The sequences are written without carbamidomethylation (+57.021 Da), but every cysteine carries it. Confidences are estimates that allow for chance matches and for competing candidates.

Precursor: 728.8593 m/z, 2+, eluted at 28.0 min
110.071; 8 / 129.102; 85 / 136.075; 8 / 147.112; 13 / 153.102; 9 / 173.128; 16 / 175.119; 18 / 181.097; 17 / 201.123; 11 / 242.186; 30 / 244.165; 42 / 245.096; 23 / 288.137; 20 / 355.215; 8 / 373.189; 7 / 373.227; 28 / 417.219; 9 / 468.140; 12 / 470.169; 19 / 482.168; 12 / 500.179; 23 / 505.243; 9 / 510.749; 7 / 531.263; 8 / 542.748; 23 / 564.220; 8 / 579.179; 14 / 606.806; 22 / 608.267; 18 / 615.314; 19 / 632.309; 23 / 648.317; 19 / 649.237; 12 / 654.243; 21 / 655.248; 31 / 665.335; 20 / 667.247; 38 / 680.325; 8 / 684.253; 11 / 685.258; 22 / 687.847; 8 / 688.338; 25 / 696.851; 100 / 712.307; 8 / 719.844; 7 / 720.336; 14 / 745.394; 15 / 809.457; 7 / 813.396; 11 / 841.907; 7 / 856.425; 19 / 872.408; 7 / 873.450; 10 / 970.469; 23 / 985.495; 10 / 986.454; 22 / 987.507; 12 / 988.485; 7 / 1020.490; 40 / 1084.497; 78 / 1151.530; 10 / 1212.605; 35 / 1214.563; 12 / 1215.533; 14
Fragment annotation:
* 147.112 = y1
* 244.165 = y2
* 505.243 = y4
* 872.408 = y7
* 1084.497 = y9
* 542.748 = y9++
* 1215.533 = y10
* 608.267 = y10++
* 242.186 = b2
* 373.227 = b3
* 129.102 = y1-H2O
* 373.189 = y3-H2O
* 1020.490 = y9-CH4SO
* 510.749 = y9-CH4SO++
* 1151.530 = y10-CH4SO
* 355.215 = b3-H2O
* 110.071 = imm(H)
ID: LKMPDMHVNM[Oxidation]PK 0.98
Elemental formula: C62H105N17O17S3
Theoretical neutral mass: 1455.7036 Da
Precursor mass error: +0.3 ppm
Intensity explained: 34%
Bonds covered: 6 of 11
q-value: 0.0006
From protein: Neuroblast differentiation-associated protein AHNAK (AHNAK, Q09666)

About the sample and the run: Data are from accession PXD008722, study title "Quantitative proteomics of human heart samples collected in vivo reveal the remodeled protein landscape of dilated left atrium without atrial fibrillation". Taxonomy: Homo sapiens. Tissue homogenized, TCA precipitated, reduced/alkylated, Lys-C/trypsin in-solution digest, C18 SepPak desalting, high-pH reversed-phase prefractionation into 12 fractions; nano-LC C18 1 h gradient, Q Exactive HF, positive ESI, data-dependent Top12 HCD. The sample: material: right atrium biopsy; clinical group: mitral valve regurgitation; fraction: 11. The peptides come from proteins digested with trypsin. Fragmentation was done with HCD.